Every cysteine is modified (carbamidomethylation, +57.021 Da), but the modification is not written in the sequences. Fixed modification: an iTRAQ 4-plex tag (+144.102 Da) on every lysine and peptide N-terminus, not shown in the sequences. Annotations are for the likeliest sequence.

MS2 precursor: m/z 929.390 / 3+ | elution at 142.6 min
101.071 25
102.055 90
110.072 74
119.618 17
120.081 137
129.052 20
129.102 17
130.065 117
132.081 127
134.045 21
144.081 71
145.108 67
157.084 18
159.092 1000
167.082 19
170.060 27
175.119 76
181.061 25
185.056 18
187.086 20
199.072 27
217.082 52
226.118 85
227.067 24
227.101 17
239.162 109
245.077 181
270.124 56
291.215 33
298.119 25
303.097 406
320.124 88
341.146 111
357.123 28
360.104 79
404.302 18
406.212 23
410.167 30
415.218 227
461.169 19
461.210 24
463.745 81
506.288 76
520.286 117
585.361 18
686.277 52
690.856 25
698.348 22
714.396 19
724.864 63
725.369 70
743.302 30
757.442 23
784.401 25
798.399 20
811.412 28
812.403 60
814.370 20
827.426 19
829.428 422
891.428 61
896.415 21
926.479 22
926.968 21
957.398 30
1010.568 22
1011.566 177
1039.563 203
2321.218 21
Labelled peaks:
y1 134.045
y2 320.124
b4 585.361
b5 714.396
b6 829.428
b6++ 415.218
b7 926.479
b7++ 463.745
b8 1039.563
b8++ 520.286
b6-H2O 811.412
b6-NH3 812.403
b6-H2O++ 406.212
b12-H3PO4++ 724.864
b13-H3PO4++ 798.399
b15-H3PO4++ 891.428
a8 1011.566
int. ED-CO 217.082
int. PQ 226.118
int. ED-H2O 227.067
int. ED 245.077
int. PQD 341.146
int. DED 360.104
Q immonium 101.071
E immonium 102.055
F immonium 120.081
W immonium 159.092
cleaved tag 145.108
b12-H3PO4++ iso1 725.369
Suggested sequence: LGNREDPLPQDS(+79.97)FEGVDEDEWD (90%)
Monoisotopic mass: 2785.1514 Da | Intensity explained: 66% | Bond coverage: 7 of 21 | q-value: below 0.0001 | Protein match: Coronin-7 (Coro7, Q9D2V7) | Position in protein: 901-922 | Taxon: Mus musculus | Observed mass: 2785.148 Da

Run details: Species: Mus musculus. Experimental condition: material: primary astrocytes; extract: singly phosphorylated peptides; fraction: 2. For digestion, trypsin was used. The mass spectrometer used for acquisition was Q Exactive.